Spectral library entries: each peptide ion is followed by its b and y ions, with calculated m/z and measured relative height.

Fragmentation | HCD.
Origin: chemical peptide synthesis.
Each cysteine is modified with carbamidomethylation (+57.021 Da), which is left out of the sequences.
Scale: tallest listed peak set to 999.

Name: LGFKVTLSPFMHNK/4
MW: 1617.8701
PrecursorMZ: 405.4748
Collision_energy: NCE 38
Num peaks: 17
147.1128 274 y1
171.1128 253 b2
199.6110 38 y3^2
261.1557 799 y2
265.1312 29 y4^2
318.1812 44 b3
338.6654 31 y5^2
387.1918 464 y6^2
398.2146 999 y3
430.7078 70 y7^2
446.2762 74 b4
529.2551 638 y4
545.3446 66 b5
646.3923 231 b6
676.3235 582 y5
773.3763 587 y6
860.4083 213 y7

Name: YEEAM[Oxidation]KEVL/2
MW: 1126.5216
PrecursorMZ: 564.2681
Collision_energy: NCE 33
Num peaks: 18
132.1019 379 y1
231.1703 161 y2
293.1132 999 b2
360.2129 9 y3
384.6653 24 b6^2
422.1558 156 b3
449.1866 179 b7^2
488.3079 249 y4
493.1929 83 b4
498.7208 29 b8^2
635.3433 102 y5
640.2283 79 b5
706.3804 147 y6
768.3232 106 b6
835.4230 261 y7
897.3658 435 b7
964.4656 116 y8
996.4343 123 b8

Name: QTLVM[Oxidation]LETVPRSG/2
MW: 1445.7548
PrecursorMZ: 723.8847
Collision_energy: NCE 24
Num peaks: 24
230.1135 146 b2
319.1725 27 y3
343.1976 119 b3
416.2252 999 y4
442.2660 97 b4
503.2553 81 y9^2
515.2936 143 y5
552.7896 73 y10^2
589.3014 45 b5
609.3315 53 y11^2
616.3413 258 y6
642.8527 18 b11^2
659.8554 17 y12^2
686.3687 28 b12^2
702.3855 37 b6
745.3839 296 y7
831.4280 30 b7
858.4680 287 y8
932.4758 32 b8
1005.5034 391 y9
1031.5442 77 b9
1104.5718 203 y10
1217.6559 127 y11
1318.7035 18 y12

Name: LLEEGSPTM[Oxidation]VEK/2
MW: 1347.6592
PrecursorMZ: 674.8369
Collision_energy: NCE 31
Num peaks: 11
147.1128 639 y1
227.1754 806 b2
276.1554 156 y2
356.2180 295 b3
360.6835 134 y6^2
618.2949 222 y11^2
720.3597 720 y6
864.4131 999 y8
993.4557 551 y9
1122.4983 843 y10
1235.5824 221 y11

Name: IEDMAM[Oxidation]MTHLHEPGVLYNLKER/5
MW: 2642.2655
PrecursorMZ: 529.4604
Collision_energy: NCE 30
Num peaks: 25
175.1190 175 y1
243.1339 400 b2
304.1616 105 y2
330.1954 47 y5^2
358.1609 114 b3
396.8960 273 y10^3
411.7271 143 y6^2
432.2565 163 y3
468.2691 208 y7^2
485.5965 49 y12^3
517.8033 52 y8^2
523.2912 125 y13^3
545.3406 102 y4
546.3140 161 y9^2
568.9775 85 y14^3
594.8404 999 y10^2
602.6601 192 y15^3
646.3403 245 y16^3
659.3835 264 y5
695.3521 184 y17^3
719.0311 436 y18^3
727.8912 110 y12^2
762.7112 98 y19^3
822.4468 270 y6
935.5309 191 y7

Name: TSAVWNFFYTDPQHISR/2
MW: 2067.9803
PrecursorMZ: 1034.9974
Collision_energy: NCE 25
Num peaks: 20
175.1190 94 y1
260.1241 234 b3
262.1510 218 y2
359.1925 361 b4
375.2350 76 y3
512.2939 113 y4
545.2719 187 b5
659.3148 92 b6
737.4053 999 y6
762.8651 92 y12^2
806.3832 165 b7
852.4323 137 y7
855.9048 265 y13^2
953.4799 522 y8
1116.5432 450 y9
1263.6117 534 y10
1332.5895 123 b11
1410.6801 327 y11
1524.7230 271 y12
1710.8024 145 y13